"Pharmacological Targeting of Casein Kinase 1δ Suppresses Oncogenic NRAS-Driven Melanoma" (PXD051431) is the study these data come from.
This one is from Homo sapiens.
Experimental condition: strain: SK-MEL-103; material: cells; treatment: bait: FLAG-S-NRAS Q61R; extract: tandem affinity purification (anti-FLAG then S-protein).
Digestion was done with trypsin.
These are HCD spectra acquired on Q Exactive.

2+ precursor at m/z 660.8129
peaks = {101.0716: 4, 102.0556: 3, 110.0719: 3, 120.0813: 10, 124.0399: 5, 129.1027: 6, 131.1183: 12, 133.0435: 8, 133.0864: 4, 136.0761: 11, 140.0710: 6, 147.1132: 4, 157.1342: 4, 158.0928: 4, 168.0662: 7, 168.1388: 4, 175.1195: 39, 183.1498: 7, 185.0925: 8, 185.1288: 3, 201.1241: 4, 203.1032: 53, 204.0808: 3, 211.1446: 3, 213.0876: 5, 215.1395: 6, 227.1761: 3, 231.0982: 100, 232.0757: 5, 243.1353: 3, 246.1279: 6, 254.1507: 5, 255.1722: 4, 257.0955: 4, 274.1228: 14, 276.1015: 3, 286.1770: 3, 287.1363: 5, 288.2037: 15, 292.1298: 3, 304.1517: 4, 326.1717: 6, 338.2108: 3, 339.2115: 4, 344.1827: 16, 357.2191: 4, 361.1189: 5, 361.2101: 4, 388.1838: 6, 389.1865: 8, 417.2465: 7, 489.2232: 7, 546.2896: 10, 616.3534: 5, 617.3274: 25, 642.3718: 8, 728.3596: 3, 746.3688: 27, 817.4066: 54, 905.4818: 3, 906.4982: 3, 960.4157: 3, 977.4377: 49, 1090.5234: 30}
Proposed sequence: TELC[Carbamidomethyl]AEAEELR
Reliability: near certain
Chemical formula: C53H89N15O22S | Precursor error: +6.4 ppm | Cleavages seen: 9 of 10 | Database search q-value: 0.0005 | Protein match: Myosin-9 (MYH9, P35579) | Residues: 893-903 | Cleavage: one end was not made by the enzyme
Assignments: imm(E) (102.0556), imm(C(cam)) (133.0435), y1-NH3 (158.0928), y1 (175.1195), a2 (203.1032), int. C[Carbamidomethyl]A-CO (204.0808), b2-H2O (213.0876), int. EL-CO (215.1395), b2 (231.0982), int. C[Carbamidomethyl]A (232.0757), int. EL (243.1353), int. LC[Carbamidomethyl]-CO (246.1279), int. LC[Carbamidomethyl] (274.1228), y2 (288.2037), b3-H2O (326.1717), b3 (344.1827), int. C[Carbamidomethyl]AE (361.1189), y3 (417.2465), y8++ (489.2232), y4 (546.2896), y5 (617.3274), y6-H2O (728.3596), y6 (746.3688), y7 (817.4066), y8-NH3 (960.4157), y8 (977.4377), y9 (1090.5234)